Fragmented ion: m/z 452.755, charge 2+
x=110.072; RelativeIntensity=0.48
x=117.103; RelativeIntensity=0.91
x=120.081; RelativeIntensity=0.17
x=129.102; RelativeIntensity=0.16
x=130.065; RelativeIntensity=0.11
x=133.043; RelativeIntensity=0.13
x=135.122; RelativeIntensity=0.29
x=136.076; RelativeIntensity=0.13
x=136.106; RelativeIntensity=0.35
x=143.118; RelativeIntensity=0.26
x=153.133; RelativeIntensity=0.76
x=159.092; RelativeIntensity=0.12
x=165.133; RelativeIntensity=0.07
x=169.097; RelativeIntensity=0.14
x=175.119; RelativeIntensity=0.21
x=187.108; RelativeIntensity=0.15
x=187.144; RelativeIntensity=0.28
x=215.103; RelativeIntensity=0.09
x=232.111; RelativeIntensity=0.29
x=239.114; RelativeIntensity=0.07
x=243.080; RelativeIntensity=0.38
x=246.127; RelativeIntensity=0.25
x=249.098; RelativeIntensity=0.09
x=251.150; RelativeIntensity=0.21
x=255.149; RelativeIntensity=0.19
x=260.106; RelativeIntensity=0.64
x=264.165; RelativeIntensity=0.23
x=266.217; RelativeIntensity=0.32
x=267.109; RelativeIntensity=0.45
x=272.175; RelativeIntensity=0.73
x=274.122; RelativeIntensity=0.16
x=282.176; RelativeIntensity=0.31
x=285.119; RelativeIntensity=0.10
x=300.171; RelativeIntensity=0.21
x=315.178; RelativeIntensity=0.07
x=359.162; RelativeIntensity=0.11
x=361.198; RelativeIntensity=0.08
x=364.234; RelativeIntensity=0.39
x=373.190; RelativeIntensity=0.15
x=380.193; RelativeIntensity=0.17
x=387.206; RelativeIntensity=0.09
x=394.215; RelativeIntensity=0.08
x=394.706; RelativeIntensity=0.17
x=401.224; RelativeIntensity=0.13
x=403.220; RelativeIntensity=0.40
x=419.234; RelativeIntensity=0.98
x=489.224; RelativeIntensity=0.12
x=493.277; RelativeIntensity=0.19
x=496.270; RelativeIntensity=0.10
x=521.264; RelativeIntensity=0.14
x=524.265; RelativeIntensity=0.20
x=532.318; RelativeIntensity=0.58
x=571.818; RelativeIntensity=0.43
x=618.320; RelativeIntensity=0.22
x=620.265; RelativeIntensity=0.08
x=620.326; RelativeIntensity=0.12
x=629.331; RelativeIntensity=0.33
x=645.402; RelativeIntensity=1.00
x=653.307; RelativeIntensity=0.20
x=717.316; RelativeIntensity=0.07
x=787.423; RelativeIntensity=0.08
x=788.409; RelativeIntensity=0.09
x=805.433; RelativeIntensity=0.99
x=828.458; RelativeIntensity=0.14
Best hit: VC(cam)LLHEK(+6)
Certainty: near certain
Other contenders: none in contention
Molecular formula: C33[13C]6H67N11O11S; Calculated mass: 903.4944 Da; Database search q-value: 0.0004; Protein match: Albumin (Alb, P07724); Measured neutral mass: 903.495 Da; Order not shown by the fragments: none
Assignments:
- y1+, 153.133
- y2+, 282.176
- y3+, 419.234
- y4+, 532.318
- y5+, 645.402
- y6+, 805.433
- y6++, 403.220
- b2+, 260.106
- b3+, 373.190
- y1-H2O+, 135.122
- y1-NH3+, 136.106
- y2-H2O+, 264.165
- y3-H2O+, 401.224
- y6-H2O+, 787.423
- y6-NH3+, 788.409
- y6-H2O++, 394.215
- y6-NH3++, 394.706
- a2+, 232.111
- int. HE-CO, 239.114
- int. C(cam)L-CO, 246.127
- int. HE-H2O, 249.098
- int. LH, 251.150
- int. HE, 267.109
- int. C(cam)L, 274.122
- int. LLH, 364.234
- int. LHE, 380.193
- int. C(cam)LL, 387.206
- int. LLHE, 493.277
- int. C(cam)LLH, 524.265
- immonium H, 110.072
- immonium C(cam), 133.043

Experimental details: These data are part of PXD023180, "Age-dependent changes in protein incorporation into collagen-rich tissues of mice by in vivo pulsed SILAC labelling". Sample origin: Mus musculus. Protease: trypsin. Tandem mass spectra were obtained by HCD.